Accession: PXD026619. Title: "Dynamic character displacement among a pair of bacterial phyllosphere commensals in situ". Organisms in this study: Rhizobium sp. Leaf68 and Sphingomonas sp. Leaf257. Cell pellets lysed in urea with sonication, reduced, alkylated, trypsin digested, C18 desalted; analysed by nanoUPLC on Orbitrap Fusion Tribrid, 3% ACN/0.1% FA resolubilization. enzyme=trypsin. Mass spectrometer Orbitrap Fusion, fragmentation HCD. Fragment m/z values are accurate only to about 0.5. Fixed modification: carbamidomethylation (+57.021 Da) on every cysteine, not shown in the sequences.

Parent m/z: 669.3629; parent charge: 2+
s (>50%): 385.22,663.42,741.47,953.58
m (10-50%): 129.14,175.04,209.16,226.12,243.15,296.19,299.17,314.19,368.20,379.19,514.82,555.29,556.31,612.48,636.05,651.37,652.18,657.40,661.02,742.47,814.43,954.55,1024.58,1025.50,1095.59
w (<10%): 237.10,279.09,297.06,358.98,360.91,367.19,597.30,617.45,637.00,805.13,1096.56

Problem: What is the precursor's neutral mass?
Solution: With 1.00728 as the proton mass, (m/z − 1.00728) × 2 = 1336.711 Da.

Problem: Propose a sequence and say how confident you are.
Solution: NKAAPDPEVVAAR (0.99)

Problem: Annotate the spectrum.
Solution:
mz,ion
175.04,y1
226.12,b2-NH3
243.15,b2
296.19,b3-H2O
299.17,y3-H2O or b6²⁺
314.19,b3
367.19,b4-H2O
368.20,b4-NH3
385.22,b4
597.30,b6
612.48,y12²⁺
741.47,y7
742.47,y7 M+1
953.58,y9
954.55,y9 M+1
1024.58,y10
1025.50,y10 M+1
1095.59,y11
1096.56,y11 M+1

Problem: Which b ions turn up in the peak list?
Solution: b2, b3, b4 and b6.

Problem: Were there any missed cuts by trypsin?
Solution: 1 left uncut: after K2.

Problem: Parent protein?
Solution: DUF6481 family protein (N4G62_06455, A0ABU5LNZ6, Sphingomonas sanguinis), residues 29 to 41.